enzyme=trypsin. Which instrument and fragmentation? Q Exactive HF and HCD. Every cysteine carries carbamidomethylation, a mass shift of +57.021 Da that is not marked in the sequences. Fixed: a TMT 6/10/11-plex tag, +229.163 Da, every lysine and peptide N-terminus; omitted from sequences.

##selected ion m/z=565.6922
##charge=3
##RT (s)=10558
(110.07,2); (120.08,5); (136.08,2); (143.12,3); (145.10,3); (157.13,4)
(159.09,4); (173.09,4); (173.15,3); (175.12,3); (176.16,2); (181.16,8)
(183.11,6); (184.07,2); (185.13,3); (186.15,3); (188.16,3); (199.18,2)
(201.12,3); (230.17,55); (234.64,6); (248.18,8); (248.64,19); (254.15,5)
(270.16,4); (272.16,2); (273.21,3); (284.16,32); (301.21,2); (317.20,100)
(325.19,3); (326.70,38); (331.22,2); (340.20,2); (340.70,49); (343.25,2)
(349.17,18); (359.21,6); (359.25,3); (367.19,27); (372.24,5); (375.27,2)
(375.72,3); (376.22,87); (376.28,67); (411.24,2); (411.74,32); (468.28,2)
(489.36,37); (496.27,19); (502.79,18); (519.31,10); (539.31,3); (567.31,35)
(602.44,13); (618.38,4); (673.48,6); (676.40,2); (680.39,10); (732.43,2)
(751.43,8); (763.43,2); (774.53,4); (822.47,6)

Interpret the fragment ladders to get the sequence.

Converting the precursor at m/z 565.6922 (3+) to neutral mass gives 1694.055 Da.

y ladder, read from the C-terminal end, beginning with water plus a proton (19.018):
y1 376.28: +357.26 = K(+229.16)
y2 489.36: +113.08 = L/I
y3 602.44: +113.08 = L/I
y4 673.48: +71.04 = A
y5 774.53: +101.05 = T
Delta mass, final y ion to intact peptide (MH+): 920.53 = a gap (residues unknown)

b-ion series, N-terminus onward, starting at 1.007 (a proton):
b1 359.21: +358.20 = E with the terminal +229.16
b2 496.27: +137.06 = H
b3 567.31: +71.04 = A
b4 680.39: +113.08 = L/I
b5 751.43: +71.04 = A
b6 822.47: +71.04 = A

Across the two ladders, b 822.47 to the complement of y 774.53: 99.07 = V

Match = EHAIAAVTALLK, mass (calc.) = 1694.050 Da. Caveat: nothing in these steps tells L from I.

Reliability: 0.99
Peak labels: 110.07: immonium H | 145.10: internal TA-CO | 157.13: internal AI-CO | 173.09: internal TA | 183.11: internal VT-H2O | 185.13: internal AI | 201.12: internal VT | 230.17: tag ion | 248.64: b2²⁺ | 254.15: internal AVT-H2O | 272.16: internal AVT | 284.16: b3²⁺ | 331.22: a1 | 340.70: b4²⁺ | 359.21: b1 | 359.25: y1-NH3 | 376.22: b5²⁺ | 376.28: y1 | 411.74: b6²⁺ | 468.28: a2 | 489.36: y2 | 496.27: b2 | 502.79: b8-H2O²⁺ | 539.31: a3 | 567.31: b3 | 602.44: y3 | 673.48: y4 | 680.39: b4 | 751.43: b5 | 774.53: y5 | 822.47: b6